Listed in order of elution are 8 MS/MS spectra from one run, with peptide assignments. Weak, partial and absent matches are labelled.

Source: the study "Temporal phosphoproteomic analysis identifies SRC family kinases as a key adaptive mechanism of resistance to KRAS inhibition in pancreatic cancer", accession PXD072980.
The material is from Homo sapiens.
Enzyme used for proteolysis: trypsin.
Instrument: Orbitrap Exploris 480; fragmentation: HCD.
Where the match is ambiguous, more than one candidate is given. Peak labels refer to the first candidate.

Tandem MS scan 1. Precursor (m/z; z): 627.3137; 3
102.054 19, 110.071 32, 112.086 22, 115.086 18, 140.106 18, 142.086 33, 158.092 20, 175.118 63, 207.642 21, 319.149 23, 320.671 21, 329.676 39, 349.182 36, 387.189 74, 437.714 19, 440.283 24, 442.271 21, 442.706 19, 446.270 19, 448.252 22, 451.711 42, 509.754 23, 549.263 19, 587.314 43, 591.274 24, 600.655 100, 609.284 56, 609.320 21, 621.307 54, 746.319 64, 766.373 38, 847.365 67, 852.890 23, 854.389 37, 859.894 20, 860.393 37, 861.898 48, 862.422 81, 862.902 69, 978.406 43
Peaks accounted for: immonium E at 102.054, immonium R-NH3 at 112.086, y(1)-NH3 at 158.092, y(1) at 175.118, y(3) at 349.182, b(5)²⁺ at 509.754, precursor-H2O³⁺ at 621.307, b(10)²⁺ at 766.373, y(8) at 862.422
Top hit: [TMTpro]-QY[Phospho]VSRPSSLESSR
Chance of being right: 0.90
Modified residues: a TMTpro tag on the N-terminus and phosphorylation on Y2
Mass error: +1.7 ppm
Matched intensity: 24%
Observed mass: 1878.919 Da

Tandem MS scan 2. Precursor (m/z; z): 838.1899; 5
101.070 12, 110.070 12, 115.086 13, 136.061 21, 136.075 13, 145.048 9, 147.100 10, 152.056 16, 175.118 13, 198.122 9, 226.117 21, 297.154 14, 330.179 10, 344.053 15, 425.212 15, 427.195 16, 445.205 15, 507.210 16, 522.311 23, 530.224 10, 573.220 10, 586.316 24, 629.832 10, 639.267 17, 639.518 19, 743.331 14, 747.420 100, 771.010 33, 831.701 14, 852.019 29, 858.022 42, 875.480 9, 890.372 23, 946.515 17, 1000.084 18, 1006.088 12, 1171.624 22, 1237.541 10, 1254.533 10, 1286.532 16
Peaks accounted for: immonium Q at 101.070, immonium H at 110.070, immonium Y at 136.075, y(1) at 175.118, int(PQ-CO) at 198.122, int(PQ) at 226.117, int(PQA) at 297.154, int(PQAQ) at 425.212, int(PPYS) at 445.205, y(4) at 522.311, y(10)²⁺ at 586.316, y(11)²⁺ at 629.832, b(17)³⁺ at 743.331, y(6) at 747.420, b(19)³⁺ at 858.022, y(7) at 875.480, b(20)³⁺ at 890.372, y(8) at 946.515, b(23)³⁺ at 1006.088, y(10) at 1171.624, b(19)²⁺ at 1286.532
Top hit: [TMTpro]-SSEPVREDSSGM[Oxidation]HHENQTY[Phospho]PPYSPQAQPQPIHR
Chance of being right: 0.40
Competing matches: [TMTpro]-S[Phospho]SEPVREDSSGM[Oxidation]HHENQTYPPYSPQAQPQPIHR (confidence 0.20); [TMTpro]-SS[Phospho]EPVREDSSGM[Oxidation]HHENQTYPPYSPQAQPQPIHR (confidence 0.10); [TMTpro]-SSEPVREDS[Phospho]SGM[Oxidation]HHENQTYPPYSPQAQPQPIHR (confidence 0.05); none of these (confidence 0.25)
Observed mass: 4185.913 Da

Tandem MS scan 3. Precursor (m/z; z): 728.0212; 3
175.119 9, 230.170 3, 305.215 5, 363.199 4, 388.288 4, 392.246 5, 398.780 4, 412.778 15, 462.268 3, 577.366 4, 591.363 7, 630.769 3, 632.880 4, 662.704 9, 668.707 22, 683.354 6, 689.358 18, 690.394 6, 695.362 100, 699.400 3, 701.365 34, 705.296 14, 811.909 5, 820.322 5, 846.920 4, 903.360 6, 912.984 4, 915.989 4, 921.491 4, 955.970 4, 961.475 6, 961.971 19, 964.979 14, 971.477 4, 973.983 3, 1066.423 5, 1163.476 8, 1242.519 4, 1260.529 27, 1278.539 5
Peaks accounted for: y(1) at 175.119, cleaved tag at 305.215, y(3) at 363.199, b(1) at 392.246, b(2)²⁺ at 412.778, y(4) at 462.268, b(5)²⁺ at 591.363, y(10)-H3PO4²⁺ at 630.769, b(6)-H3PO4²⁺ at 632.880, b(7)-H3PO4²⁺ at 690.394, precursor-H3PO4³⁺ at 695.362, y(5) at 705.296, b(8)-H3PO4²⁺ at 811.909, y(6) at 820.322, y(11)-H3PO4²⁺ at 846.920, y(7)-H3PO4 at 903.360, y(8)-H3PO4 at 1066.423, y(9)-H3PO4 at 1163.476, y(10)-H3PO4 at 1260.529
Top hit: [TMTpro]-SK[TMTpro]PPYT[Phospho]DY[Phospho]VSTR
Chance of being right: 0.99
Modified residues: a TMTpro tag on the N-terminus, a TMTpro tag on K2, phosphorylation on T6 and phosphorylation on Y8
Mass error: +0.6 ppm
Matched intensity: 57%
Observed mass: 2181.042 Da

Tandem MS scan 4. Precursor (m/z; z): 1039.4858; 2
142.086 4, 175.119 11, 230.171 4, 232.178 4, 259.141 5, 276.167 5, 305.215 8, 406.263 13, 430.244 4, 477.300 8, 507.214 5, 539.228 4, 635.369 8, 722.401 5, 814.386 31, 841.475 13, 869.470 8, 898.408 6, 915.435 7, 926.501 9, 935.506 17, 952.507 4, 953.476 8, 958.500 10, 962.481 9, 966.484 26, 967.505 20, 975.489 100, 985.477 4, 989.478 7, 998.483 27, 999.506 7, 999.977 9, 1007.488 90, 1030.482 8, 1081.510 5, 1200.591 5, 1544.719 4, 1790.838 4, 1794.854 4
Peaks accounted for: y(1) at 175.119, y(2)-NH3 at 259.141, y(2) at 276.167, cleaved tag at 305.215, b(1) at 406.263, b(2) at 477.300, int(PY[Phospho]VV) at 539.228, b(4) at 635.369, b(5) at 722.401, y(6) at 814.386, a(6) at 841.475, b(6) at 869.470, y(7)-NH3 at 898.408, y(7) at 915.435, b(7)-CH4SO at 952.507, precursor-CH4SO²⁺ at 1007.488, precursor-H2O²⁺ at 1030.482, b(9)-CH4SO at 1200.591
Top hit: [TMTpro]-TAGTSFM[Oxidation]M[Oxidation]TPY[Phospho]VVTR
Chance of being right: 0.99
Modified residues: a TMTpro tag on the N-terminus, oxidation on M7, oxidation on M8 and phosphorylation on Y11
Mass error: -0.8 ppm
Matched intensity: 45%
Observed mass: 2076.957 Da

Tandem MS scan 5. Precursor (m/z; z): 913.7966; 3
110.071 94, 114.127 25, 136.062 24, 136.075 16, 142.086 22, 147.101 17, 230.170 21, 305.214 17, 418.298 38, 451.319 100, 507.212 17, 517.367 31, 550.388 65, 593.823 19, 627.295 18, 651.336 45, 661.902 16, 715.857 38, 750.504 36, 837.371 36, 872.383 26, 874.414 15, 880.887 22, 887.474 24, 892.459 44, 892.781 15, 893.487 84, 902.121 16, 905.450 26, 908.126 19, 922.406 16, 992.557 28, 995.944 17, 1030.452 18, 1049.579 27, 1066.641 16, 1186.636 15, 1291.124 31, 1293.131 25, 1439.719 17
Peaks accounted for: immonium H at 110.071, immonium Y at 136.075, cleaved tag at 305.214, b(1) at 418.298, y(1) at 451.319, b(2) at 517.367, y(2) at 550.388, b(9)²⁺ at 593.823, b(10)²⁺ at 651.336, b(11)²⁺ at 715.857, y(4) at 750.504, b(12)²⁺ at 837.371, y(12)²⁺ at 874.414, b(13)²⁺ at 880.887, b(6) at 893.487, precursor-NH3³⁺ at 908.126, b(14)-H2O²⁺ at 922.406, b(7) at 992.557, b(16)-NH3²⁺ at 1030.452, b(8) at 1049.579, y(7) at 1066.641, b(9) at 1186.636
Top hit: [TMTpro]-IVSSSDVGHDEY[Phospho]STQSLVK[TMTpro]
Chance of being right: 0.99
Modified residues: a TMTpro tag on the N-terminus, phosphorylation on Y12 and a TMTpro tag on K19
Mass error: +0.7 ppm
Matched intensity: 67%
Observed mass: 2738.368 Da

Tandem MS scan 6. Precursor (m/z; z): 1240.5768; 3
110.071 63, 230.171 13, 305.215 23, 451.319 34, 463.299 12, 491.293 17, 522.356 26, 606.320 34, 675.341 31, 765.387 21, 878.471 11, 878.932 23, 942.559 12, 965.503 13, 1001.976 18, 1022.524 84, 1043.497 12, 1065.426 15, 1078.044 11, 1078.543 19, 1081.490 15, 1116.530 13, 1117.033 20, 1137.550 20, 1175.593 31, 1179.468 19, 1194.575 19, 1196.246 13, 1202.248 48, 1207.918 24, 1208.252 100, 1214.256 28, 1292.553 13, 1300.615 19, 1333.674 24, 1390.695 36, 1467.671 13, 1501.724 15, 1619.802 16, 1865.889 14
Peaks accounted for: immonium H at 110.071, cleaved tag at 305.215, y(1) at 451.319, a(1) at 463.299, b(1) at 491.293, y(2) at 522.356, b(2) at 606.320, b(3)-H3PO4 at 675.341, y(3) at 765.387, y(4) at 878.471, y(13)²⁺ at 878.932, y(5) at 965.503, b(15)-H3PO4²⁺ at 1001.976, y(6) at 1022.524, b(5) at 1065.426, y(17)²⁺ at 1078.044, y(17)²⁺ iso1 at 1078.543, b(6)-H3PO4 at 1081.490, b(17)-H3PO4²⁺ at 1116.530, b(17)-H3PO4²⁺ iso1 at 1117.033, y(7) at 1137.550, b(6) at 1179.468, b(7)-H3PO4 at 1194.575, precursor-H3PO4³⁺ at 1207.918, precursor-H3PO4³⁺ iso1 at 1208.252, b(7) at 1292.553, b(21)-H3PO4²⁺ at 1300.615, y(9) at 1333.674, y(10) at 1390.695, b(10)-H3PO4 at 1467.671, y(11)-NH3 at 1501.724, y(12) at 1619.802, b(14)-H3PO4 at 1865.889
Top hit: [TMTpro]-WDS[Phospho]YENLSADGEVLHTQGPVDGSLY[Phospho]AK[TMTpro]
Chance of being right: 0.99
Modified residues: a TMTpro tag on the N-terminus, phosphorylation on S3, phosphorylation on Y25 and a TMTpro tag on K27
Mass error: -0.1 ppm
Matched intensity: 84%
Observed mass: 3718.709 Da

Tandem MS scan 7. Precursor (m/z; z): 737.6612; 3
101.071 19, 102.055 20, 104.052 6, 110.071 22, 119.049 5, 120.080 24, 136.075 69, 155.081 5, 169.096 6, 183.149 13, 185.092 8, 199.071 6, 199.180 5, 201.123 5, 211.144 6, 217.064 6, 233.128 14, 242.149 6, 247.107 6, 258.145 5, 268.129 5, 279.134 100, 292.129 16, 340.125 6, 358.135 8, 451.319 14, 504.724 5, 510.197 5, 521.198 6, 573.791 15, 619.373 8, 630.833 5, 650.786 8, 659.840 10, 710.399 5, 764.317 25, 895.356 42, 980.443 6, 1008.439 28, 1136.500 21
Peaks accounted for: immonium Q at 101.071, immonium M at 104.052, immonium Y at 136.075, int(IP-CO) at 183.149, int(IP) at 211.144, int(IQ) at 242.149, y(2) at 279.134, int(QY) at 292.129, int(QND) at 358.135, int(YQND) at 521.198, b(3) at 764.317, b(4) at 895.356, a(5) at 980.443, b(5) at 1008.439, b(6) at 1136.500
Top hit: [TMTpro]-TY[Phospho]DMIQYYQNDIPY
Chance of being right: 0.90
Modified residues: a TMTpro tag on the N-terminus and phosphorylation on Y2
Mass error: +0.6 ppm
Matched intensity: 63%
Observed mass: 2209.962 Da

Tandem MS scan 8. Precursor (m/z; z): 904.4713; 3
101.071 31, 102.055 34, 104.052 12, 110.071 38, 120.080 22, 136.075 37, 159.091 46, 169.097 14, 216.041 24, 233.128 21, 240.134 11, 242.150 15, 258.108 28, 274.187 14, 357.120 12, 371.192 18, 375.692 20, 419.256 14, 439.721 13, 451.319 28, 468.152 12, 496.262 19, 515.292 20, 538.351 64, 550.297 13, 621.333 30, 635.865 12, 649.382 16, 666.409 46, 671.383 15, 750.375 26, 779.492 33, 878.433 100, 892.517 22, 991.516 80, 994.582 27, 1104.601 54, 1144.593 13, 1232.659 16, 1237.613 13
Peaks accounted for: immonium Q at 101.071, immonium E at 102.055, immonium M at 104.052, immonium Y at 136.075, immonium Y(ph) at 216.041, int(QI) at 242.150, int(EQ) at 258.108, int(IY[Phospho]) at 357.120, int(EQI) at 371.192, b(1) at 419.256, y(1) at 451.319, y(2) at 538.351, b(2) at 550.297, b(3) at 621.333, y(3)-NH3 at 649.382, y(3) at 666.409, b(4) at 750.375, y(4) at 779.492, b(5) at 878.433, b(6) at 991.516, y(6) at 994.582, b(7) at 1104.601, b(8) at 1232.659, y(7) at 1237.613
Top hit: [TMTpro]-NMAEQIIQEIY[Phospho]SQIQSK[TMTpro]
Chance of being right: 0.99
Modified residues: a TMTpro tag on the N-terminus, phosphorylation on Y11 and a TMTpro tag on K17
Mass error: +0.8 ppm
Matched intensity: 71%
Observed mass: 2710.392 Da